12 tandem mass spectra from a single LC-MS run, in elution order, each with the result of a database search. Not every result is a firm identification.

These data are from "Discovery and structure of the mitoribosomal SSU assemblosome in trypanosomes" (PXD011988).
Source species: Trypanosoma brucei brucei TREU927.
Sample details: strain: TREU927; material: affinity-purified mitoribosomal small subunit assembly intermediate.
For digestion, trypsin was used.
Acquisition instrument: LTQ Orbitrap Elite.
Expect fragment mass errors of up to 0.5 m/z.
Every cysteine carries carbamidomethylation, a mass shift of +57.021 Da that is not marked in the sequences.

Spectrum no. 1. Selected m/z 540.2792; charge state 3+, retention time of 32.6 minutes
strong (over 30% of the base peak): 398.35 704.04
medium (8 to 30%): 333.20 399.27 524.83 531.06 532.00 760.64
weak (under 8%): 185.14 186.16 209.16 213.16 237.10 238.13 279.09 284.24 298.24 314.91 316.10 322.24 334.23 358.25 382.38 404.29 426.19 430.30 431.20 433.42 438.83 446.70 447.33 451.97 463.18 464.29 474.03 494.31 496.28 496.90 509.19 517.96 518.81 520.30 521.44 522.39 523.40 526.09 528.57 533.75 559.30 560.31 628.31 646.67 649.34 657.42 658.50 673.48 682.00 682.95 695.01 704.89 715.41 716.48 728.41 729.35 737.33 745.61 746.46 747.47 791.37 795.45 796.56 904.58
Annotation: 333.20 is y3 +GEK, 628.31 is y6 +PTP, 715.41 is y7 +S, 358.25 is y7^2, 704.04 is y13^2, 760.64 is y14^2 +I, 213.16 is b2 +VI, 496.28 is b9^2, 185.14 is a2, 716.48 is y7+i
Top hit: VIDEQALISPTPGEK plus a sodium ion in place of a proton (+21.982 Da), site not determined, very likely, 90%
Precursor neutral mass: 1617.816 Da

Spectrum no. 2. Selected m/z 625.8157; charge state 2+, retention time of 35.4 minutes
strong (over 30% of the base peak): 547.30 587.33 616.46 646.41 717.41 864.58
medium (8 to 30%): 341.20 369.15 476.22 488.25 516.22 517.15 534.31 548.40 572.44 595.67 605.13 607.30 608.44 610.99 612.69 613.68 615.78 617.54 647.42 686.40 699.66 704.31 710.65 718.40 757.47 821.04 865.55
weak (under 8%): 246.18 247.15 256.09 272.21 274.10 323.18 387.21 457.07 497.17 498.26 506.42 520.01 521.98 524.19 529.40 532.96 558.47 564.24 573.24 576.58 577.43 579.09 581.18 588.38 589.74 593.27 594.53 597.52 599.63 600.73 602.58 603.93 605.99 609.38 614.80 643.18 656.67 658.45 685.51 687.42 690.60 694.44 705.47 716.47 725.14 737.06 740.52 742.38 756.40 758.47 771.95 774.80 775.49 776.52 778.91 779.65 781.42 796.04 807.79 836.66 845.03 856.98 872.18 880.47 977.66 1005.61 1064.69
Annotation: 476.22 is y4, 547.30 is y5 +A, 646.41 is y6 +V, 717.41 is y7 +A, 864.58 is y8 +F, 274.10 is b3 +EGS, 387.21 is b4 +L, 534.31 is b5 +F, 704.31 is b7 +AV, 775.49 is b8 +A, 1005.61 is b10 +N(deam)D, 256.09 is b3-H2O, 369.15 is b4-H2O, 516.22 is b5-H2O, 587.33 is b6-H2O, 686.40 is b7-H2O, 757.47 is b8-H2O, 616.46 is parent-H2O^2, 517.15 is b5-H2O+i, 548.40 is y5+i, 588.38 is b6-H2O+i, 647.42 is y6+i, 687.42 is b7-H2O+i, 705.47 is b7+i, 718.40 is y7+i, 758.47 is b8-H2O+i, 865.55 is y8+i
Top hit: EGSLFAVAN(deam)DVK, very likely, 95%
Elemental formula: C55H87N13O20; Theoretical neutral mass: 1249.6190 Da; Precursor neutral mass: 1249.617 Da

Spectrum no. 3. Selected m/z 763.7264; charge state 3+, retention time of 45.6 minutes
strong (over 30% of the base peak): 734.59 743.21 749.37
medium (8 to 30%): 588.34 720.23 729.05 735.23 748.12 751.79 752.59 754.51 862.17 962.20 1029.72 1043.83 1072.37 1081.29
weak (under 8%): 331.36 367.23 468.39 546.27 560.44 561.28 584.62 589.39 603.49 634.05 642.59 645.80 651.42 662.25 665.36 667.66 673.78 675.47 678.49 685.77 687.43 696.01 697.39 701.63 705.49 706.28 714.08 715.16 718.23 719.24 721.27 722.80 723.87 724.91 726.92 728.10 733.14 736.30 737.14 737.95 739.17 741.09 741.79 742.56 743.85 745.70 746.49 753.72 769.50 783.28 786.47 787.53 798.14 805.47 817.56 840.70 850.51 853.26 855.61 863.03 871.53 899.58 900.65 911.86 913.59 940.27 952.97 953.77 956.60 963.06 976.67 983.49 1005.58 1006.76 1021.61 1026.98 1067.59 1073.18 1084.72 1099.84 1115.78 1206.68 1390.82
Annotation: 367.23 is y3 +YGK, 468.39 is y4 +T, 805.47 is y7 +SE(na)V, 1005.58 is y9 +SL, 1390.82 is y13, 588.34 is b6, 956.60 is b10, 1084.72 is b11 +Q, 743.21 is b15^2, 862.17 is b17^2 +SE(na), 962.20 is b19^2 +VT, 1043.83 is b20^2 +Y, 1072.37 is b21^2 +G, 589.39 is b6+i
Top hit: RSSSGLPTIGQTVSLSEVTYGK + a sodium ion in place of a proton (+21.982 Da) (site open), very likely, 90%
Precursor neutral mass: 2288.157 Da

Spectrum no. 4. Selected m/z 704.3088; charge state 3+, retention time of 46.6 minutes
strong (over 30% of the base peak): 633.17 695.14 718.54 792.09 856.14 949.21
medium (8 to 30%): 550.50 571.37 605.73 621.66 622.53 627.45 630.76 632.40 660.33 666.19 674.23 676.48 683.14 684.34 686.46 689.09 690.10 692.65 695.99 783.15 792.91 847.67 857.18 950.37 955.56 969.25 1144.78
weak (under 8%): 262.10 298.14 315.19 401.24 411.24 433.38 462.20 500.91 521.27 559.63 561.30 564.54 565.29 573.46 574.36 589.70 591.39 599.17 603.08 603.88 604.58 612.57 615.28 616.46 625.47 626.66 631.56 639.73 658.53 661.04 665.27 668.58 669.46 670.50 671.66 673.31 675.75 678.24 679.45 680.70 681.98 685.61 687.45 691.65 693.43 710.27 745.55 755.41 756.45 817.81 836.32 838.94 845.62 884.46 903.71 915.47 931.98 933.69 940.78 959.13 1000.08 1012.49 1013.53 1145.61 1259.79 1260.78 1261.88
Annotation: 411.24 is y3 +HVR, 571.37 is y4 +C, 755.41 is y6 +AL, 915.47 is y7 +C, 550.50 is y9^2 +PS, 718.54 is y12^2 +GE(na)Q, 792.09 is y13^2 +F, 856.14 is y14^2 +Q, 949.21 is y15^2 +W, 633.17 is y15^3, 401.24 is b3 +DVW, 676.48 is b5 +QF, 884.46 is b7 +GE(na), 1012.49 is b8 +Q, 969.25 is b16^2, 666.19 is y16^3 or y5-H2O, 756.45 is y6+i, 1013.53 is b8+i
Top hit: DVWQFGEQPSCALCHVR plus a sodium ion in place of a proton (+21.982 Da), site not determined, very likely, 90%
Precursor neutral mass: 2109.905 Da

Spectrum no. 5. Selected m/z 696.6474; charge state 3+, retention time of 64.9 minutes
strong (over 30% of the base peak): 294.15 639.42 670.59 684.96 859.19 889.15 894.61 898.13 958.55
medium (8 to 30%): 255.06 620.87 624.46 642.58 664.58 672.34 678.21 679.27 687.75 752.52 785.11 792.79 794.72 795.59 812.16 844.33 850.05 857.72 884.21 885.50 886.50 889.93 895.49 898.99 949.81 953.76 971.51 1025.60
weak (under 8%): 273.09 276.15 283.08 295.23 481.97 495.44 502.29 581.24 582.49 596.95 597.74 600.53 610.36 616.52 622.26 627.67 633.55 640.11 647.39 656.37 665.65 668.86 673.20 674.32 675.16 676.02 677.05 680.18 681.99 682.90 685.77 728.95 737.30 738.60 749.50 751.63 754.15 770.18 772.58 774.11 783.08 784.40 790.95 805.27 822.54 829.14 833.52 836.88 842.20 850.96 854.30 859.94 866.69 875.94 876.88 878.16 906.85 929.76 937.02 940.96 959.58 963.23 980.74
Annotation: 294.15 is y2 +FK, 687.75 is y12^2, 794.72 is y14^2 +NV, 859.19 is y15^2 +E, 894.61 is y16^2 +A, 958.55 is y18^2 +GA, 898.13 is b18^2, 971.51 is b19^2 +F, 850.05 is y15-H2O^2, 885.50 is y16-H2O^2, 889.15 is b18-H2O^2
Top hit: GDGAAENVMPLAETLGTEFK with a calcium ion in place of two protons (+37.947 Da); the site is not settled, very likely, 90%
Precursor neutral mass: 2086.920 Da

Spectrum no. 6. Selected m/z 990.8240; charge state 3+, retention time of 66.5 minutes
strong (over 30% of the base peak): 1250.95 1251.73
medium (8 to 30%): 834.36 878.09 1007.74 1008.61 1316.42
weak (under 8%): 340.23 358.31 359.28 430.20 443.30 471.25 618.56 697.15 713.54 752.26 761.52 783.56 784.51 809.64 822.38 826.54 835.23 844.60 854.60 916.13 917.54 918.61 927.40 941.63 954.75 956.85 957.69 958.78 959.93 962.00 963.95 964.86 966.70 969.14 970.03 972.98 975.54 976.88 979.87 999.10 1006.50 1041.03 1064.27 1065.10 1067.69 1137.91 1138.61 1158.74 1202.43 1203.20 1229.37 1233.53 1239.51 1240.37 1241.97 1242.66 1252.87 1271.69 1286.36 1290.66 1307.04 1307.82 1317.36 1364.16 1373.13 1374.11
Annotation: no assignments
Top hit: none found
Precursor neutral mass: 2969.450 Da

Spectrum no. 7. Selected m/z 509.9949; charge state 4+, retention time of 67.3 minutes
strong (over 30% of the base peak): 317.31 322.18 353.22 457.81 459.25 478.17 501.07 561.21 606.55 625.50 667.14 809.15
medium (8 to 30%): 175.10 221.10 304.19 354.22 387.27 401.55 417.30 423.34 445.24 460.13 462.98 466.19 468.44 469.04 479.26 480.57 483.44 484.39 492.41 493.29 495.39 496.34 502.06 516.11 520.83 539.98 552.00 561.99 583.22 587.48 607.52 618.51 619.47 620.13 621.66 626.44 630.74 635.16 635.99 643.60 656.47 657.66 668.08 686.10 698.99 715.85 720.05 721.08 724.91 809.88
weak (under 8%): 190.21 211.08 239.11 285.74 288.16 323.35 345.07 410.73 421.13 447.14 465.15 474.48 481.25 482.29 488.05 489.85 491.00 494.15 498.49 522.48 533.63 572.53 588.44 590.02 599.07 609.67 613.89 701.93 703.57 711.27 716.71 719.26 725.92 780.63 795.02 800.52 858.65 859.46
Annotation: 175.10 is y1 +R, 322.18 is y2 +F, 478.17 is y4 +GV, 561.21 is y9^2, 618.51 is y10^2 +D, 667.14 is y11^2 +P, 606.55 is y15^3, 625.50 is y16^3 +G, 221.10 is b2 +YG, 459.25 is b8^2, 715.85 is b12^2, 809.15 is b14^2 +EG, 304.19 is y2-H2O or y5^2, 479.26 is y4+i
Top hit: YGAFIDPDLRPFEGVFR plus a calcium ion in place of two protons (+37.947 Da), site not determined, very likely, 90%
Precursor neutral mass: 2035.950 Da

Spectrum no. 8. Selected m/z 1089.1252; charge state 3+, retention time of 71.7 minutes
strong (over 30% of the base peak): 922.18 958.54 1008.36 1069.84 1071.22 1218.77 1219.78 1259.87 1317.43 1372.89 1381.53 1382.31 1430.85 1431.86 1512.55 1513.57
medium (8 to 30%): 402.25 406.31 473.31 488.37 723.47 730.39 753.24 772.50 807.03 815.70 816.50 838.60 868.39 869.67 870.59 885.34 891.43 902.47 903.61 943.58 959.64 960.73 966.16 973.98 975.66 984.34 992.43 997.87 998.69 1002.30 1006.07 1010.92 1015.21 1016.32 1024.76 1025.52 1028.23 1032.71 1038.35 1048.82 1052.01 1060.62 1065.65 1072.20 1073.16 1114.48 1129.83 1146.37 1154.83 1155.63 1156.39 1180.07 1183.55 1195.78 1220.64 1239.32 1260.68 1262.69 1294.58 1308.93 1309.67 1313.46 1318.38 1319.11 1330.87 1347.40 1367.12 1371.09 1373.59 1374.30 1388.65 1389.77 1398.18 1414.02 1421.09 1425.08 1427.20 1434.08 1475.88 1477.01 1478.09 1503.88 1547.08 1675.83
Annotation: 402.25 is y3 +NLR, 473.31 is y4 +A, 772.50 is y7 +EAV, 958.54 is y9 +GE, 1218.77 is y11 +ME, 1475.88 is y14 +GTV, 807.03 is y15^2 +D(na), 922.18 is y17^2 +DD, 1015.21 is y18^2 +W, 1071.22 is y19^2 +L, 1259.87 is y22^2 +CTD, 1381.53 is y24^2 +QD, 1430.85 is y25^2 +V, 1512.55 is y26^2 +Y, 406.31 is b3 +NQY, 1024.76 is b17^2, 1154.83 is b19^2 +ME, 730.39 is b6-H2O, 992.43 is b8-NH3, 1317.43 is y23^2 or y12, 959.64 is y9+i, 1219.78 is y11+i, 1477.01 is y14+i
Top hit: NQYVQDCTDLWDDDGTVMEGEEAVANLR plus a sodium ion in place of a proton (+21.982 Da), site not determined, very likely, 90%
Precursor neutral mass: 3264.354 Da

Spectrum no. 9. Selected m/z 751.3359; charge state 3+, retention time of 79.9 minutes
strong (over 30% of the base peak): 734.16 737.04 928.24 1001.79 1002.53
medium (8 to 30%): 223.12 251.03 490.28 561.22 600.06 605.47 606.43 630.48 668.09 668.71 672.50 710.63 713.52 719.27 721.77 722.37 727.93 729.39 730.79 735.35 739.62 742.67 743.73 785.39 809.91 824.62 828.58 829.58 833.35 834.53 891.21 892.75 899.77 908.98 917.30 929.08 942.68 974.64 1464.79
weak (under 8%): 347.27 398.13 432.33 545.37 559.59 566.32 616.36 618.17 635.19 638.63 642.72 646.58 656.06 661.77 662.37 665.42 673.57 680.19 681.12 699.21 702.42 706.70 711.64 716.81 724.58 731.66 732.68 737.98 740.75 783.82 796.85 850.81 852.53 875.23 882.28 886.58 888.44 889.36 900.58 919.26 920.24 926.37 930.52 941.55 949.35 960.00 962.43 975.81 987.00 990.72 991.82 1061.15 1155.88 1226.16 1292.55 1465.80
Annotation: 490.28 is y4, 605.47 is y5 +D, 734.16 is y6 +E, 833.35 is y7 +V, 962.43 is y8 +E, 672.50 is y11^2 +DD(na)E, 785.39 is y13^2 +IL, 850.81 is y14^2 +M, 899.77 is y15^2 +P, 928.24 is y16^2 +G, 1001.79 is y17^2 +F, 251.03 is b2 +SY, 398.13 is b3 +F, 710.63 is b12^2, 824.62 is b14^2 +VE, 917.30 is b16^2 +DA, 223.12 is a2, 606.43 is y5+i, 735.35 is y6+i
Top hit: SYFGPMILDDEEVEDALMR and a sodium ion in place of a proton (+21.982 Da), position not fixed by the fragments, very likely, 90%
Precursor neutral mass: 2250.986 Da

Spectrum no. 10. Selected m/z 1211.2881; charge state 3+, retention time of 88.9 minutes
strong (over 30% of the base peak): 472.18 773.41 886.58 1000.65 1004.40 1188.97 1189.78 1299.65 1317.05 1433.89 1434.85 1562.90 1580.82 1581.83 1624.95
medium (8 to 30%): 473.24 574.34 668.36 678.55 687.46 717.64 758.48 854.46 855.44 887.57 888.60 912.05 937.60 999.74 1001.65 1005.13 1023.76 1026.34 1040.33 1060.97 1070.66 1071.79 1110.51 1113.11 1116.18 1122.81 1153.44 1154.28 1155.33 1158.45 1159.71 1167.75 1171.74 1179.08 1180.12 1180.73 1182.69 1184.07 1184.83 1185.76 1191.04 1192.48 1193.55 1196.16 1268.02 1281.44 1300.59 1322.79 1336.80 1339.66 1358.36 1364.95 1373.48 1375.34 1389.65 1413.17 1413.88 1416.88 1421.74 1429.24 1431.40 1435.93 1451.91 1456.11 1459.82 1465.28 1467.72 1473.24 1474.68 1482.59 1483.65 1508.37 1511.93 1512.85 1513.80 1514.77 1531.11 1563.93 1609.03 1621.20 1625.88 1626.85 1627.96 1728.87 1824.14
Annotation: 574.34 is y6, 687.46 is y7 +I, 758.48 is y8 +A, 886.58 is y10 +GA, 999.74 is y11 +I, 1070.66 is y12 +A, 1336.80 is y14 +EH, 1433.89 is y15 +P, 717.64 is y15^2, 1562.90 is y16 +E, 912.05 is y18^2 +FL, 1004.40 is y20^2 +PS, 1060.97 is y21^2 +L, 1580.82 is y30^2, 472.18 is b4, 668.36 is b6 +PV, 854.46 is b7 +W, 1317.05 is b23^2, 1473.24 is b27^2, 1609.03 is b30^2 +IAS, 1189.78 is y13-H2O, 473.24 is b4+i, 887.57 is y10+i, 1071.79 is y12+i, 1434.85 is y15+i, 1563.93 is y16+i
Top hit: RAEDPVWSQ(deam)DDIVLPSFLEPEHAIGAAIASLGAR, toss-up, 45%
Precursor neutral mass: 3630.842 Da

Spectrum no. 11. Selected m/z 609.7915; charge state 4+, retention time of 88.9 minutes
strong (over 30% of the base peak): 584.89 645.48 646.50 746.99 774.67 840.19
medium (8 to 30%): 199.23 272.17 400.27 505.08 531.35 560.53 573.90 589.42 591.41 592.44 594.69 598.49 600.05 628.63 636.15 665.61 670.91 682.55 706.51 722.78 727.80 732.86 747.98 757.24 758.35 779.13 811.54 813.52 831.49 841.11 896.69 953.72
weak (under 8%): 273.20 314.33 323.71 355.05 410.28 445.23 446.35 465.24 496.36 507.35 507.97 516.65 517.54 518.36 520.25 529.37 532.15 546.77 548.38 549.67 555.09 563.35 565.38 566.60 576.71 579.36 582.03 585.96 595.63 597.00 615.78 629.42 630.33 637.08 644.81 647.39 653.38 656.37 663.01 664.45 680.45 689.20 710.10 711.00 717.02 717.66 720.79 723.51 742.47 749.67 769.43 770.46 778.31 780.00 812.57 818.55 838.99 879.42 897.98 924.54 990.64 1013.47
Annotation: 682.55 is y12^2, 598.49 is y17^3, 272.17 is b2 +RD, 400.27 is b3 +Q, 529.37 is b4 +E, 774.67 is b15^2
Top hit: RDQEGGSGIGDAEFEESVVAARR with an M+1 precursor, very likely, 90%
Elemental formula: C99H159N33O39; Theoretical neutral mass: 2434.1473 Da; Precursor neutral mass: 2435.137 Da (M+1 peak)

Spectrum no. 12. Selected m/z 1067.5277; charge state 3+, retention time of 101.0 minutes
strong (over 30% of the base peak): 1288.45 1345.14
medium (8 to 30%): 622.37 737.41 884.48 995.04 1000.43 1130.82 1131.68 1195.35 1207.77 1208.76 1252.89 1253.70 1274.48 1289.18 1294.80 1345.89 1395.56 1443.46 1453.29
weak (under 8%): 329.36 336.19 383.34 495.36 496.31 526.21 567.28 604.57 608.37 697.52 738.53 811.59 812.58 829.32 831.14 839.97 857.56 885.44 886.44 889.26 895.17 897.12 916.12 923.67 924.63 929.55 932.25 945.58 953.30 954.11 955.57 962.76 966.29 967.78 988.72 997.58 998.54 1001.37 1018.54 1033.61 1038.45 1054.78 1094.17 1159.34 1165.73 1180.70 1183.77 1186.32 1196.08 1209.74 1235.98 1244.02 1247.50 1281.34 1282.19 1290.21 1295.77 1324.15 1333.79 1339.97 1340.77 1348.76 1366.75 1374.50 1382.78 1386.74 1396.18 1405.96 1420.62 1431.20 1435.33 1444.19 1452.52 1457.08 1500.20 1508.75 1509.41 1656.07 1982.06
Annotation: no assignments
Top hit: no peptide assigned
Precursor neutral mass: 3199.561 Da